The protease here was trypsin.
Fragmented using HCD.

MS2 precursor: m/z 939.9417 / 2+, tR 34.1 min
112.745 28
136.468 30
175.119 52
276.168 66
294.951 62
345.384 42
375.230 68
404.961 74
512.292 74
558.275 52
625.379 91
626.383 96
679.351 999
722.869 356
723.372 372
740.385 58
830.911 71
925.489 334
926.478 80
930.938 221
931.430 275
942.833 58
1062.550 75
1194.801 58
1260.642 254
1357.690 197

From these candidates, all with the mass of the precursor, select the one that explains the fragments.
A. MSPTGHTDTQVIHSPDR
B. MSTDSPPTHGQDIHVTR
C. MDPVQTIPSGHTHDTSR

The peptide is MSTDSPPTHGQDIHVTR (B). For the b and y ions, the match counts are 2 for A, 12 for B and 1 for C.

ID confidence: 0.99
Annotation: 175.119 (y(1)) | 276.168 (y(2)) | 375.230 (y(3)) | 512.292 (y(4)) | 625.379 (y(5)) | 679.351 (y(12)^2) | 722.869 (y(13)^2) | 723.372 (y(6)-NH3) | 830.911 (y(15)^2) | 925.489 (y(8)) | 930.938 (parent-H2O^2) | 931.430 (parent-NH3^2) | 1062.550 (y(9)) | 1260.642 (y(11)) | 1357.690 (y(12))